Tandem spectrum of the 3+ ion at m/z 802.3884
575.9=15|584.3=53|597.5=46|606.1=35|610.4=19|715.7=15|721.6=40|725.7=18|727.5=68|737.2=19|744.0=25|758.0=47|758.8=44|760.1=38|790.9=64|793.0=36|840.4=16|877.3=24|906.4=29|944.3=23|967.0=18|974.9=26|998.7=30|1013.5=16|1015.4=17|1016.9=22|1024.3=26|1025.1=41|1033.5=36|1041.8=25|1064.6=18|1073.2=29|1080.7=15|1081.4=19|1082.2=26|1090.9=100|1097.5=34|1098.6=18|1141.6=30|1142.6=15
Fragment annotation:
ion	m/z
y5	610.4
y9	1097.5
y19++	1090.9
b10	1013.5
b11	1141.6
b17++	967.0
b19++	1073.2
b12-H3PO4++	606.1
y7 or y14++	840.4
b20-H3PO4++ or y19-H2O++	1081.4
y9 isotope	1098.6
b11 isotope	1142.6
Rank 1: KPSELNGEASKS(+79.97)QEMVHLVNK, 85%; alternatively KPSELNGEAS(+79.97)KSQEMVHLVNK, 10%
Too few site-determining ions to place the modification firmly.
Mods: phosphorylation on S12
Molecular formula: C98H166N29O37PS
Theoretical neutral mass: 2404.1458 Da
Precursor error: -1.0 ppm
Matched intensity: 28%
Cleavages seen: 7 of 20
Protein: CD44 antigen (Cd44, P15379)
Residues: 731-751
Observed mass: 2404.143 Da
Residues the ladder does not order: K1-P2, S3-S10, Q13-V16, L18-V19, N20-K21

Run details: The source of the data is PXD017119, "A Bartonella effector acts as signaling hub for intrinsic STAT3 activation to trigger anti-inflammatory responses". The sample comes from Mus musculus. The experiment used LTQ Orbitrap Elite as its mass spectrometer. Fragment m/z values are accurate only to about 0.5.